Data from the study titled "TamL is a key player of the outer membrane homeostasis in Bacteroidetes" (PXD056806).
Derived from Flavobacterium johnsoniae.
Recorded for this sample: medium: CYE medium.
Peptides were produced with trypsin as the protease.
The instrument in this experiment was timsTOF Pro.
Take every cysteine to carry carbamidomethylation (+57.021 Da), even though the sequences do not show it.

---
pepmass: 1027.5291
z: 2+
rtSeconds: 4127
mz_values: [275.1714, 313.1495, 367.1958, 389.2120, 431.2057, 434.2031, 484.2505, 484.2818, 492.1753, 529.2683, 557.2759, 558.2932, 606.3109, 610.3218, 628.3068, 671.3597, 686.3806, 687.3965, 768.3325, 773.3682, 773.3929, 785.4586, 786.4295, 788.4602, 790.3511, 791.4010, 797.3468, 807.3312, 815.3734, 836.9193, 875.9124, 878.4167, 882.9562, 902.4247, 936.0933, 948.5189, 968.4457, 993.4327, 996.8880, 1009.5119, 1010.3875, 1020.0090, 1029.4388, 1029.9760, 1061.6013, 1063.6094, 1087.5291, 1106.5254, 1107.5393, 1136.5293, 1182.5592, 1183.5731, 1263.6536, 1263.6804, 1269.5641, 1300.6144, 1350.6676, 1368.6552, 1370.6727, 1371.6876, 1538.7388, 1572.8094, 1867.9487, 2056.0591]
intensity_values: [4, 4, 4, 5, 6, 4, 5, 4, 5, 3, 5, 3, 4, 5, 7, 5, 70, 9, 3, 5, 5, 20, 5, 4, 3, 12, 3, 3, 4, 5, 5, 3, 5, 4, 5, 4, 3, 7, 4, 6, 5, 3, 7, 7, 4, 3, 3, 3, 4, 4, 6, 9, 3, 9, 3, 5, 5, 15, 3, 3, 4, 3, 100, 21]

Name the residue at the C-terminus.
Lysine (K)

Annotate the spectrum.
275.1714 = y3, 389.2120 = y4, 686.3806 = y7, 785.4586 = y8, 948.5189 = y9, 1061.6013 = y10, 1263.6536 = y12, 1867.9487 = y18, 484.2818 = b5, 791.4010 = b8, 878.4167 = b9, 993.4327 = b10, 1106.5254 = b11, 1368.6552 = b13, 610.3218 = b7-18, 773.3929 = b8-18, 1350.6676 = b13-18

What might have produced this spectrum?
SVPVTSGYSDIYVPSINAGK
How sure: 0.99

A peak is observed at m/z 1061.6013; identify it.
Identity of m/z 1061.6013: y10 - the last 10 residues (IYVPSINAGK), charge 1+.

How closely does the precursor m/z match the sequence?
Calculated m/z 1027.5257 implies an error of +3.3 ppm.

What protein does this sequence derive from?
TonB-linked outer membrane protein, SusC/RagA family (SAMN05444388_1266, A0A1M5W982), residues 721 to 740.

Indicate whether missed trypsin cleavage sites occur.
Missed sites: 0.